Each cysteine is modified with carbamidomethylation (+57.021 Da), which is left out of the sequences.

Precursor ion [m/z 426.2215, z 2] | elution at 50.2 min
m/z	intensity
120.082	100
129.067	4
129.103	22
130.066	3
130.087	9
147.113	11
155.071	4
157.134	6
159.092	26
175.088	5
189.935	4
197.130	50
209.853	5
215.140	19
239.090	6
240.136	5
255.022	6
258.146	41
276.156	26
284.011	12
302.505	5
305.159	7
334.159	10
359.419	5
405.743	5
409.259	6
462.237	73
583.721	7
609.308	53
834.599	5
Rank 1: Q(+0.98)LFWEK
Confidence in the match: very high
PTMs: deamidation on Q1
Chemical formula: C42H58N8O11
Explained intensity: 73%
Cleavages seen: 4 of 5
Residues whose order the peaks leave open: Q1-L2
Annotated peaks: [(120.082, "immonium F"), (129.103, "y1-H2O"), (130.087, "y1-NH3"), (147.113, "y1"), (159.092, "immonium W"), (215.140, "a2"), (258.146, "y2-H2O"), (276.156, "y2"), (305.159, "y4++"), (334.159, "FW internal"), (462.237, "y3"), (609.308, "y4")]

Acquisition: The sample was prepared from Homo sapiens. The peptides result from digestion with trypsin. MS2 fragmentation method: HCD.